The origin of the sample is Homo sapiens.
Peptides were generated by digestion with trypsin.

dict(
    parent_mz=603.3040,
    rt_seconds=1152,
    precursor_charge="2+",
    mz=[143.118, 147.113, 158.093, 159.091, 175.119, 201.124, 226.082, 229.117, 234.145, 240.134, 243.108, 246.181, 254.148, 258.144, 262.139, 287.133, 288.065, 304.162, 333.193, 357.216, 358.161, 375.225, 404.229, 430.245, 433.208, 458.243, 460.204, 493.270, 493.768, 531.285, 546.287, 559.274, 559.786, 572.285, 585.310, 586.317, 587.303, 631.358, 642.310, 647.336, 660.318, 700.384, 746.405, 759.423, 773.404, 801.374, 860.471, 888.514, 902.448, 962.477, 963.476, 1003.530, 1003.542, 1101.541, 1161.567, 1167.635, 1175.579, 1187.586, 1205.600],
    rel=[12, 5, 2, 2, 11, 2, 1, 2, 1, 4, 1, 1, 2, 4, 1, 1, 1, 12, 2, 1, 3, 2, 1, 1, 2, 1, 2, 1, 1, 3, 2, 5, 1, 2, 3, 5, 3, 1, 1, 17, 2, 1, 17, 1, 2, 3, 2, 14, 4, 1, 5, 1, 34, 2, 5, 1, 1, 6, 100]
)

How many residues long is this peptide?
The peptide is 10 residues long.

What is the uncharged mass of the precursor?
First m/z − 1.00728, then × 2: 1204.593 Da.

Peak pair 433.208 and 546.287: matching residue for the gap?
Observed 113.079, residue mass 113.084, matched to leucine or isoleucine (L/I).

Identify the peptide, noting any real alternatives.
SDDK(+14.02)VTLEER (0.90)

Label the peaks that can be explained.
1205.600 -> p+ | 1003.542 -> y(8)+ | 647.336 -> y(5)+ | 746.405 -> y(6)+ | 888.514 -> y(7)+ | 304.162 -> y(2)+ | 175.119 -> y(1)+ | 559.274 -> b(5)+ | 902.448 -> b(8)+ | 258.144 -> internal DK(+14.02) | 546.287 -> y(4)+ | 158.093 -> y(1)-NH3+ | 1101.541 -> y(9)-NH3+ | 201.124 -> internal VT | 460.204 -> b(4)+ | 433.208 -> y(3)+ | 660.318 -> b(6)+ | 773.404 -> b(7)+ | 287.133 -> y(2)-NH3+ | 642.310 -> b(6)-H2O+ | 493.768 -> y(8)-H2O++ isotope | 559.786 -> y(9)++ | 493.270 -> y(8)-H2O++

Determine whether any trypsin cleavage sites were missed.
None present.

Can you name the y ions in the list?
y1, y2, y3, y4, y5, y6, y7, y8 and y9.

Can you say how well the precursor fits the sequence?
Error in ppm: -0.1 (calculated m/z 603.3040).

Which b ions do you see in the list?
b4, b5, b6, b7 and b8.